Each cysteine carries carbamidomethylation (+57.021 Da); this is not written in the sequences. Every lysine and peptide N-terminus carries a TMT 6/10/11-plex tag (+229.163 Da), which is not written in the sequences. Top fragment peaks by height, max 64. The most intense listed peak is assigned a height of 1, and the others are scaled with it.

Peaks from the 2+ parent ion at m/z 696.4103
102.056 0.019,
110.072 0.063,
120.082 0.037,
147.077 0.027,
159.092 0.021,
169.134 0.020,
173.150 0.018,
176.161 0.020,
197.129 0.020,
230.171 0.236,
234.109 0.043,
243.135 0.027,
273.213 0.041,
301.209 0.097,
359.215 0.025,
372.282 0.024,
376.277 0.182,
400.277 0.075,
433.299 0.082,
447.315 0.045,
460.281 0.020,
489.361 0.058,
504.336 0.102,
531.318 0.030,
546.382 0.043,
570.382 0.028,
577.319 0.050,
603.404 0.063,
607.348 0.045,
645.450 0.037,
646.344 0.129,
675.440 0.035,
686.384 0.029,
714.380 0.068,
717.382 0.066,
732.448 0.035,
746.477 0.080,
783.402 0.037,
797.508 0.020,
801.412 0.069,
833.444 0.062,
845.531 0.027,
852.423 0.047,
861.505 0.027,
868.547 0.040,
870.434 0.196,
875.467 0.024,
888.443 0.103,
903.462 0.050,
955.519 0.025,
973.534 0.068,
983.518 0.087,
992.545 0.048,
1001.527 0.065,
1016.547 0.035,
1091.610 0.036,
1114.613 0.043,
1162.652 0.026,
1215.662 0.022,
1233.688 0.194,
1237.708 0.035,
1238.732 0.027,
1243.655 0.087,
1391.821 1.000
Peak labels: 376.277 -> y1, 489.361 -> y2, 675.440 -> y3, 746.477 -> y4, 861.505 -> y5, 992.545 -> y6, 1091.610 -> y7, 301.209 -> b1, 400.277 -> b2, 531.318 -> b3, 646.344 -> b4, 717.382 -> b5, 903.462 -> b6, 1016.547 -> b7, 273.213 -> a1, 372.282 -> a2, 875.467 -> a6, 1391.821 -> precursor, 159.092 -> Imm-W, 230.171 -> cleaved tag
Sequence: AVMDAWLK, probability 0.99
Modified residues: only the fixed ones
Molecular formula: C59[13C]8H108N12[15N]2O15S
Calculated mass: 1390.8048 Da
Cleavages seen: 7 of 7
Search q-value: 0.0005
Organism: Cupriavidus necator

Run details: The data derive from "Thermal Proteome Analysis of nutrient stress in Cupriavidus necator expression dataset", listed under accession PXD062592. Sample source (organism): Cupriavidus necator H16. Sample details: strain: H16; material: cells. The proteins had been digested by trypsin. The instrument used was Q Exactive. Where isotope peaks gave a fragment's charge, it was converted to its singly charged m/z.